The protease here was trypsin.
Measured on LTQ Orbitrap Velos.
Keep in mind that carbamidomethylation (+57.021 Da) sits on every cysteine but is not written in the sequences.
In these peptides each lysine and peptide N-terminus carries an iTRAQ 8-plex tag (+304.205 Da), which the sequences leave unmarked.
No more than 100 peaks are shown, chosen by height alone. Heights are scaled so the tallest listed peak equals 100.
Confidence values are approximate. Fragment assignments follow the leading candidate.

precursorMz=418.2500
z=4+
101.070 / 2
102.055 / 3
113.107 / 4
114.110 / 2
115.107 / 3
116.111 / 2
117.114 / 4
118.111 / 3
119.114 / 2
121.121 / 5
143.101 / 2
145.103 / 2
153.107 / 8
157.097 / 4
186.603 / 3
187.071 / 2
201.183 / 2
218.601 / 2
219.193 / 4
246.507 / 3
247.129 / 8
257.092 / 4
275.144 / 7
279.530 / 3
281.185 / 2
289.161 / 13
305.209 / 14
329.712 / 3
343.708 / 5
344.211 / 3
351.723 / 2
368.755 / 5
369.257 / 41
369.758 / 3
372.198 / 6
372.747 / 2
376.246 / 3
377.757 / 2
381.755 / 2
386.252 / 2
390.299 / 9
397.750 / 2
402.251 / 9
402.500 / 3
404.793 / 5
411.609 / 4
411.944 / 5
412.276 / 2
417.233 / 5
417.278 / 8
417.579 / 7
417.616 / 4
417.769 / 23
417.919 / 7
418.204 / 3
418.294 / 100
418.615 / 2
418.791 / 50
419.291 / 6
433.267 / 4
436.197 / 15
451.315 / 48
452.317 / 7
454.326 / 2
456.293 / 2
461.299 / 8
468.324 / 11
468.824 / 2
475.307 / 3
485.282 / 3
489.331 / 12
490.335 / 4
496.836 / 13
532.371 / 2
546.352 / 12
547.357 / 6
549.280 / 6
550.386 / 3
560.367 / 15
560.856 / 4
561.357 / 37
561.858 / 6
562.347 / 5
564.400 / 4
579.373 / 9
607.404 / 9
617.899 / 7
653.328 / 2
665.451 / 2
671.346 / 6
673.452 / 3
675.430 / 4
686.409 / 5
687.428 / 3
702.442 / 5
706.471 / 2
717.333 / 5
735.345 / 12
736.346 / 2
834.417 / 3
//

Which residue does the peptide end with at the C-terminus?
R, arginine.

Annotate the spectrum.
y3	289.161
y4	436.197
y4^2	218.601
y5	549.280
y5^2	275.144
y7	735.345
y8	834.417
b1^2	369.257
b3^2	468.324
b4^2	496.836
b5^2	561.357
b6^2	617.899
y4-CH4SO	372.198
y4-CH4SO^2	186.603
y5-CH4SO	485.282
y7-CH4SO	671.346
y7-H2O	717.333
precursor-CH4SO^4	402.251
imm. E	102.055
intact tag	305.209
tag reporter	113.107
tag reporter	114.110
tag reporter	115.107
tag reporter	116.111
tag reporter	117.114
tag reporter	118.111
tag reporter	119.114
tag reporter	121.121
b1^2 13C	369.758
precursor-CH4SO^4 13C	402.500
b3^2 13C	468.824
b5^2 13C	561.858
y7 13C	736.346

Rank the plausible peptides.
KVVGELM(+15.99)GGR (prob. 99%)

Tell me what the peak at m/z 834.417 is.
At m/z 834.417 the ion is y8, which denotes the last 8 residues (VGELMGGR), charge 1+.

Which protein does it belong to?
ABC transporter domain-containing protein (PHATRDRAFT_27838, B7G0T6), residues 794 to 803.